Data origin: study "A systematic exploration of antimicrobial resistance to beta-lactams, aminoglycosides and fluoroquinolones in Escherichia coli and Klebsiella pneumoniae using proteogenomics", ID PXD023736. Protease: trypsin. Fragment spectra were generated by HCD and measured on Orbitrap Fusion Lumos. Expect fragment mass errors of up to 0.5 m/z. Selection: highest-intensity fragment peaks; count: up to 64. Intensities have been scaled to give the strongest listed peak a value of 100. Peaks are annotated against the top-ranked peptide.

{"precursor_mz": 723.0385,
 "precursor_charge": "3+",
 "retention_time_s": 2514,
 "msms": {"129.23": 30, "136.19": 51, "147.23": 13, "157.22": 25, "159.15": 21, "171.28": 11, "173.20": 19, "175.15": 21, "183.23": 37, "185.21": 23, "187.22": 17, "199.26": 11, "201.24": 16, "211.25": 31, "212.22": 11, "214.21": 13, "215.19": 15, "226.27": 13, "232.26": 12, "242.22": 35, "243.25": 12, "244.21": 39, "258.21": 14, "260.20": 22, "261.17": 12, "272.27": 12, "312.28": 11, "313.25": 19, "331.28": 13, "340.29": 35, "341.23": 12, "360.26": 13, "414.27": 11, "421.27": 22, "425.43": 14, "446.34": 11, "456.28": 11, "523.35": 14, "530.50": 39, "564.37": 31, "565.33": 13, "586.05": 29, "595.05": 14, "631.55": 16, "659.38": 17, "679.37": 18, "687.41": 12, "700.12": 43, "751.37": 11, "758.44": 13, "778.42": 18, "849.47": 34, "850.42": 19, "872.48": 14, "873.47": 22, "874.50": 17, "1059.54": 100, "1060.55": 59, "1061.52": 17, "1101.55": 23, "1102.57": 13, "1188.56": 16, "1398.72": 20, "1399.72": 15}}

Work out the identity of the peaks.
175.15 -> y1 +R | 564.37 -> y4 +KNF | 679.37 -> y5 +D | 340.29 -> y5²⁺ | 778.42 -> y6 +V | 849.47 -> y7 +A | 425.43 -> y7²⁺ | 1059.54 -> y9 +PI | 530.50 -> y9²⁺ | 1188.56 -> y10 +E | 595.05 -> y10²⁺ | 1398.72 -> y12 +PL | 700.12 -> y12²⁺ | 159.15 -> b2 +TG | 260.20 -> b3 +T | 331.28 -> b4 +A | 586.05 -> y10-H2O²⁺ | 242.22 -> b3-H2O | 313.25 -> b4-H2O | 414.27 -> b5-H2O | 751.37 -> b8-H2O | 232.26 -> a3 | 136.19 -> immonium Y | 565.33 -> y4 isotope | 850.42 -> y7 isotope | 1060.55 -> y9 isotope | 1399.72 -> y12 isotope

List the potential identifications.
1) TGTATSSYPLEPIAVDKNFR: 0.99

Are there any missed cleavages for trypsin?
1; cleavage was missed after K17.

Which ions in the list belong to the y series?
y1, y4, y5, y6, y7, y9, y10 and y12.

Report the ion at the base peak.
What appears at m/z 1059.54 is y9, namely the last 9 residues (PIAVDKNFR), charge 1+.

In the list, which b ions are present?
b2, b3 and b4.